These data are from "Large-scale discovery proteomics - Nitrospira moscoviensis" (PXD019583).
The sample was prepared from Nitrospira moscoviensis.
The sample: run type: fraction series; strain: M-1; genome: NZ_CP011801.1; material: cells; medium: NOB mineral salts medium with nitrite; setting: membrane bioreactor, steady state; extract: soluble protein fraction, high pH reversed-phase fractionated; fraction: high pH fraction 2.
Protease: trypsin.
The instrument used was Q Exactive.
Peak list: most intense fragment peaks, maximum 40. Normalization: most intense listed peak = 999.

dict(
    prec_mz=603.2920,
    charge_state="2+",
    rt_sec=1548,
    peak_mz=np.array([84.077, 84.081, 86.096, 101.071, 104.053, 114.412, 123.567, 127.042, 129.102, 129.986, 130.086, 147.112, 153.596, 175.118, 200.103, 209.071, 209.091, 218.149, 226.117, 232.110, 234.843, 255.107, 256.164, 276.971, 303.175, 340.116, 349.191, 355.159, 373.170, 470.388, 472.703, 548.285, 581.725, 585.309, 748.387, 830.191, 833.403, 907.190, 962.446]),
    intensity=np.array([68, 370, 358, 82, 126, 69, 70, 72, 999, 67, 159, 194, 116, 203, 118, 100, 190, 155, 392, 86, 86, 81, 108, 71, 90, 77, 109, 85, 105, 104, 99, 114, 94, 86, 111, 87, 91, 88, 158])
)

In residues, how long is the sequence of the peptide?
Residues: 11.

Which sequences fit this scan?
DKEGDIAQMAK
Reliability: 0.99

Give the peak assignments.
84.081 is imm(K-NH3), 86.096 is imm(L/I), 101.071 is imm(Q), 104.053 is imm(M), 129.102 is y(1)-H2O, 130.086 is y(1)-NH3, 147.112 is y(1), 218.149 is y(2), 226.117 is b(2)-H2O, 349.191 is y(3), 355.159 is b(3)-H2O, 373.170 is b(3), 548.285 is y(5), 833.403 is y(8), 962.446 is y(9)

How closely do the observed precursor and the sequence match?
The mass error is -5.3 ppm, as the calculated m/z is 603.2952.